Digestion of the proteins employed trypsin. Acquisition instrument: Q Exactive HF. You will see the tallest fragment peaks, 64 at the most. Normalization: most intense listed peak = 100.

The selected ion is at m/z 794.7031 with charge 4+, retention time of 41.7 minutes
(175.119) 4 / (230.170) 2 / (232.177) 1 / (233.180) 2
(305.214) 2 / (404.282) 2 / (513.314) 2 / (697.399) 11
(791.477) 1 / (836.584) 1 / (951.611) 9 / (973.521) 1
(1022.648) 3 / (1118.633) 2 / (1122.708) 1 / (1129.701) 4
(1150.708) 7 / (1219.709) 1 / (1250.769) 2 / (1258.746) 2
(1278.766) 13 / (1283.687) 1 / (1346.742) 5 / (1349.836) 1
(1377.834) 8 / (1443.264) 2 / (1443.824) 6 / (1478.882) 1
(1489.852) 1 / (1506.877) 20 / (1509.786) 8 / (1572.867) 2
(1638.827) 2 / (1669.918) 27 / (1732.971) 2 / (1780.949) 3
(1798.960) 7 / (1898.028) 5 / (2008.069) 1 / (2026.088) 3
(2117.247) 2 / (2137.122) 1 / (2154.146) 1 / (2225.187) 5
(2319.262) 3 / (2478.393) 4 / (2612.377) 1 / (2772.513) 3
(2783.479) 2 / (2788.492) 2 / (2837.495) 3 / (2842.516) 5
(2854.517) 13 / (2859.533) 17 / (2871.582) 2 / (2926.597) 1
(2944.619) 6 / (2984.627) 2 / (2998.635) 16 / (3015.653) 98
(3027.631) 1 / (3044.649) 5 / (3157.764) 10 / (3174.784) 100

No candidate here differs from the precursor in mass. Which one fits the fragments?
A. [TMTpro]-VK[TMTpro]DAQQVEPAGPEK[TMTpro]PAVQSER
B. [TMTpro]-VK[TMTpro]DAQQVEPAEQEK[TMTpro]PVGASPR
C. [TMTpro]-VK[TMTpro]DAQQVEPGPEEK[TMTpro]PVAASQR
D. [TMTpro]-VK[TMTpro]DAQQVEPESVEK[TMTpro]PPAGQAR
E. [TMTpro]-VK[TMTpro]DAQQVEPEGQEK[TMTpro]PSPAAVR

(E)

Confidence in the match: 0.99
Peak annotations: 175.12: y1, 513.31: y5, 697.40: y7, 1129.70: y8, 1258.75: y9, 1443.82: y11, 1572.87: y12, 1669.92: y13, 1798.96: y14, 1898.03: y15, 2026.09: y16, 2154.15: y17, 2225.19: y18, 2772.51: y20, 404.28: b1, 836.58: b2, 951.61: b3, 1022.65: b4, 1150.71: b5, 1278.77: b6, 1377.83: b7, 1506.88: b8, 1732.97: b10, 1780.95: y14-H2O, 2008.07: y16-H2O, 2137.12: y17-NH3, 1489.85: b8-NH3, 2984.63: b20-NH3, 1122.71: a5, 1250.77: a6, 1349.84: a7, 1478.88: a8, 973.52: int(PEGQEK[TMTpro]), 305.21: intact tag